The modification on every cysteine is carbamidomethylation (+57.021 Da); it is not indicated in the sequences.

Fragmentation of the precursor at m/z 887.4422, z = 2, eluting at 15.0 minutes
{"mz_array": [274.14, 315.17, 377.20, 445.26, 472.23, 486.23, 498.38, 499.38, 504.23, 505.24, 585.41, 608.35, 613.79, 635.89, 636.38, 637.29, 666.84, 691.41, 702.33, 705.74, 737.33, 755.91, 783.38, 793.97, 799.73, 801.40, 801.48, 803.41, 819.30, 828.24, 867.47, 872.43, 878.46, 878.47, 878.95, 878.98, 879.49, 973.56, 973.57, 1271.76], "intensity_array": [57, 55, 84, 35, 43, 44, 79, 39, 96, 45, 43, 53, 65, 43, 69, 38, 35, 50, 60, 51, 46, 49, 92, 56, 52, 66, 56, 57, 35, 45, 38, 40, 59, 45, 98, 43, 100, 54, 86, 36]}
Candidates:
1. TSADEPTVATESSPLIR | medium, 75%
Labelled peaks: 486.23 = b5-H2O | 498.38 = y4 | 504.23 = b5 | 585.41 = y5 | 635.89 = y12²⁺ | 702.33 = b7 | 801.48 = y7 | 872.43 = b9 | 878.46 = parent-H2O²⁺ | 973.57 = y9

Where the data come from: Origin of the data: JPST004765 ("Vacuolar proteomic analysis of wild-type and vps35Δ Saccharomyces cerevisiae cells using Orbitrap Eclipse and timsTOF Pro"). Sample organism: Saccharomyces cerevisiae. The digesting enzyme was trypsin. MS2 resolution: low (0.5 m/z tolerance).